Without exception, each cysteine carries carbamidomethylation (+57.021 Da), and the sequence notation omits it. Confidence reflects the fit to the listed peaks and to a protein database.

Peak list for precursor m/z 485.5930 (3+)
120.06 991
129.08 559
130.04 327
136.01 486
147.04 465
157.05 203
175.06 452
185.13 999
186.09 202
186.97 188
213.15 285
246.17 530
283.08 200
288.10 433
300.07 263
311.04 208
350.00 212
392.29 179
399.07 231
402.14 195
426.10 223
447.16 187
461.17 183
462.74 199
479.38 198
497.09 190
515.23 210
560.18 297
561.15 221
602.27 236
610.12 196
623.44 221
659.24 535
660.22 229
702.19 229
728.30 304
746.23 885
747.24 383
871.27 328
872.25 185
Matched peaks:
120.06: immonium F
136.01: immonium Y
157.05: a2 or y1-H2O
175.06: y1
185.13: b2
288.10: y2
300.07: b3
399.07: b7^2
497.09: y9^2 or y4-H2O
515.23: y4
602.27: y5
610.12: b5
659.24: y6
660.22: y6 M+1
746.23: y7
747.24: y7 M+1
Hits:
  LADYFVSGSNLLR 99%
PTMs: none
Chemical formula: C66H103N17O20
Error: +0.4 ppm
Matched intensity: 52%
Backbone bonds with an ion: 9 of 12
From protein: Integrator complex subunit 7 (defl, Q9VT41)
Position in protein: 70-82

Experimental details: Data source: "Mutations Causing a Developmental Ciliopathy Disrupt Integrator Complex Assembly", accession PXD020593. The study covers Drosophila melanogaster and Homo sapiens. The sample: strain: S2. Digestion: trypsin. Recorded on Orbitrap Fusion. The fragment scans are low resolution (about ±0.5 m/z).